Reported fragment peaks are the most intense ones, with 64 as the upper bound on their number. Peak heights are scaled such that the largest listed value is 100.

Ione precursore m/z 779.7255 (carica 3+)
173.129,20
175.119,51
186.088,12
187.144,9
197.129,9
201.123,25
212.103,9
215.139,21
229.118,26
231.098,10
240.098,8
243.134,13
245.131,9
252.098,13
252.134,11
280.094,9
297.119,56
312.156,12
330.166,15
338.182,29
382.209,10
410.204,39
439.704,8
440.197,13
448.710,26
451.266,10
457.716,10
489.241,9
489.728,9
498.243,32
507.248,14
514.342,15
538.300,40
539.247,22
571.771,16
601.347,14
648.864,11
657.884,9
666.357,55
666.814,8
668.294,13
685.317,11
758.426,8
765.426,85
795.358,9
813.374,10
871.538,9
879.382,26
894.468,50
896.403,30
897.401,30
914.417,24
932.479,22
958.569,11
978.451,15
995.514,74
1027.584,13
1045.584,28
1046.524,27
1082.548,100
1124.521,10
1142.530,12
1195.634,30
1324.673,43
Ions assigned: none made
Top candidate: no reliable match
Neutral mass: 2336.155 Da

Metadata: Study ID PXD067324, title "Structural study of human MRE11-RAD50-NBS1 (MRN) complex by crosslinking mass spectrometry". organism=Homo sapiens. Sample conditions: material: purified recombinant MRN complex with ATM and DNA; strain: Expi293F (expression host); treatment: BS3 crosslinking with 80 bp dsDNA, ATP and ATM; extract: in-gel trypsin digest. The peptides come from proteins digested with trypsin. MS used: Orbitrap Exploris 480. The software merged each recognised isotope cluster into one peak at charge 1.